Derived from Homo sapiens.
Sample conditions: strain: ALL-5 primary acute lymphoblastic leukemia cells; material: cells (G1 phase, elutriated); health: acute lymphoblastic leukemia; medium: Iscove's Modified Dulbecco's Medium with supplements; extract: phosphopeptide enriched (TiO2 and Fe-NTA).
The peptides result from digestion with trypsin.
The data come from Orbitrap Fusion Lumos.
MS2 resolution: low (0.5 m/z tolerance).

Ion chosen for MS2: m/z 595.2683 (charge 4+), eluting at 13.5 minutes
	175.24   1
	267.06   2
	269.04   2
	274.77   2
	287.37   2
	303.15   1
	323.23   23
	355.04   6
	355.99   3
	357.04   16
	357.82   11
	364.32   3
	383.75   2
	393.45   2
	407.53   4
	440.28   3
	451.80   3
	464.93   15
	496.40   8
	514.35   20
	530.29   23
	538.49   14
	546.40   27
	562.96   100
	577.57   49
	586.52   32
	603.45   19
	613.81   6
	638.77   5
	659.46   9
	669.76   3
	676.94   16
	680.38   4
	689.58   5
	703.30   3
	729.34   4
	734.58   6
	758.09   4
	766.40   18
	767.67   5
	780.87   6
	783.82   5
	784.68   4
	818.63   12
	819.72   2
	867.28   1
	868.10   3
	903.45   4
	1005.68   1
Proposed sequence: (+229.16)-GRSDS(+79.97)VDYGQTHYYHQR [probable]
Mods: a TMT 6/10/11-plex tag on the N-terminus and phosphorylation on S5
Calculated monoisotopic mass: 2377.0440 Da
Cleavages seen: 12 of 16
From protein: Protein Smaug homolog 1 (SAMD4A, Q9UPU9)
Location: 164-180
Protein's organism: Homo sapiens
Precursor neutral mass: 2377.044 Da
Labelled peaks:
	175.24   1 <y1>
	267.06   2 <n/a>
	269.04   2 <n/a>
	274.77   2 <n/a>
	287.37   2 <b1>
	303.15   1 <y2>
	323.23   23 <b4++>
	355.04   6 <n/a>
	355.99   3 <n/a>
	357.04   16 <n/a>
	357.82   11 <n/a>
	364.32   3 <n/a>
	383.75   2 <y5++>
	393.45   2 <n/a>
	407.53   4 <b6-H3PO4++>
	440.28   3 <y3>
	451.80   3 <n/a>
	464.93   15 <b7-H3PO4++>
	496.40   8 <n/a>
	514.35   20 <n/a>
	530.29   23 <b3>
	538.49   14 <b12+++>
	546.40   27 <b8-H3PO4++>
	562.96   100 <n/a>
	577.57   49 <n/a>
	586.52   32 <b8-H2O++ or y9-H2O++>
	603.45   19 <y4>
	613.81   6 <n/a>
	638.77   5 <b10-H3PO4++>
	659.46   9 <n/a>
	669.76   3 <n/a>
	676.94   16 <y10++>
	680.38   4 <n/a>
	689.58   5 <b11-H3PO4++>
	703.30   3 <n/a>
	729.34   4 <n/a>
	734.58   6 <y11++>
	758.09   4 <b12-H3PO4++>
	766.40   18 <y5>
	767.67   5 <n/a>
	780.87   6 <n/a>
	783.82   5 <y12++>
	784.68   4 <n/a>
	818.63   12 <y13-H3PO4++>
	819.72   2 <n/a>
	867.28   1 <n/a>
	868.10   3 <n/a>
	903.45   4 <y6>
	1005.68   1 <n/a>